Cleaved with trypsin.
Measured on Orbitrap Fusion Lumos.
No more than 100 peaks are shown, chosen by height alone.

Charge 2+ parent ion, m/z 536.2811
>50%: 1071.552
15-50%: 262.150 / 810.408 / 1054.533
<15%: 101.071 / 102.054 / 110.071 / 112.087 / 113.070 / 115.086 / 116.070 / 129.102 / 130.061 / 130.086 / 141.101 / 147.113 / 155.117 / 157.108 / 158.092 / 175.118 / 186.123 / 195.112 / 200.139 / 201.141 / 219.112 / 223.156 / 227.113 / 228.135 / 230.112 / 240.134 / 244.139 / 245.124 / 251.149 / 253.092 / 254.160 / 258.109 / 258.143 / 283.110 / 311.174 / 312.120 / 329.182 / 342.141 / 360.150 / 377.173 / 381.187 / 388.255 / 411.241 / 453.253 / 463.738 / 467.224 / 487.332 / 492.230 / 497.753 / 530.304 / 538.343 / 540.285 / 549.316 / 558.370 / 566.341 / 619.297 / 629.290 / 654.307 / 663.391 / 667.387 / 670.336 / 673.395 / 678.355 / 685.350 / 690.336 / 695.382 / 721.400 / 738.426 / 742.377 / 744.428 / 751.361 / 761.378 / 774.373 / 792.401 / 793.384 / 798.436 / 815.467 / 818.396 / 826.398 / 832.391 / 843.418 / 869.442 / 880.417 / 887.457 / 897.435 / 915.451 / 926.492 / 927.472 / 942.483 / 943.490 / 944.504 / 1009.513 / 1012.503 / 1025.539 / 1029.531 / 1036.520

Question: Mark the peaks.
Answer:
ion	m/z
y1	175.118
y2	262.150
y3	377.173
y5	619.297
y6	690.336
y7	761.378
y7++	381.187
y8	818.396
y9	915.451
b2	254.160
b5	453.253
b6	566.341
b7	695.382
b8	810.408
b9	897.435
y1-H2O	157.108
y1-NH3	158.092
y2-H2O	244.139
y2-NH3	245.124
y3-NH3	360.150
b6-NH3	549.316
b7-NH3	678.355
b8-H2O	792.401
b8-NH3	793.384
b9-NH3	880.417
a6	538.343
a7	667.387
a9	869.442
precursor	1071.552
imm(E)	102.054
imm(R-NH3)	112.087

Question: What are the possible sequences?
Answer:
1) RPGAALEDSR, confident, 99%

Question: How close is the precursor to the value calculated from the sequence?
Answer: With a calculated m/z of 536.2807, the error comes to +0.7 ppm.